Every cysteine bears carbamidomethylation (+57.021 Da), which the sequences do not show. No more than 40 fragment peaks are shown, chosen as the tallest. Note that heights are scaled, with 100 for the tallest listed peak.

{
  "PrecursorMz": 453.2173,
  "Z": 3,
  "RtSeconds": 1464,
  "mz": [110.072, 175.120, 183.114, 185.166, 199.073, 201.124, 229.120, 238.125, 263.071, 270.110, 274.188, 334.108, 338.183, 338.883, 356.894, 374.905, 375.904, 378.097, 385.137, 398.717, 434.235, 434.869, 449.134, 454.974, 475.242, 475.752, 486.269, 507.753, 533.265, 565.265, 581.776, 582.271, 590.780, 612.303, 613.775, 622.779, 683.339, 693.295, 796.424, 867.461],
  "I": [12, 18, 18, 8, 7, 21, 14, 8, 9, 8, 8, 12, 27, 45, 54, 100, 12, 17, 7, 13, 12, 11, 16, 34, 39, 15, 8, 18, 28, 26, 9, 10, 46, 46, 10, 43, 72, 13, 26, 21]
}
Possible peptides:
1) LDDM(ox)AIAHHYR (99%)
Modifications: oxidation on M4
Molecular formula: C58H88N18O18S
Precursor error: +4.1 ppm
Bonds covered: 10 of 10
Fragment annotation: 175.12 -> y1 | 338.18 -> y2 | 475.24 -> y3 | 238.13 -> y3^2 | 612.30 -> y4 | 683.34 -> y5 | 796.42 -> y6 | 398.72 -> y6^2 | 867.46 -> y7 | 434.24 -> y7^2 | 507.75 -> y8^2 | 565.27 -> y9^2 | 622.78 -> y10^2 | 229.12 -> b2 | 475.75 -> y8-64^2 | 533.27 -> y9-64^2 | 590.78 -> y10-64^2 | 613.78 -> y10-18^2 | 201.12 -> a2 | 263.07 -> int DM(ox) | 334.11 -> int DM(ox)A | 378.10 -> int DDM(ox) | 449.13 -> int DDM(ox)A | 110.07 -> H immonium

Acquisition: Sample source (organism): Homo sapiens. The proteins were cleaved with trypsin. Fragment ions were generated by HCD.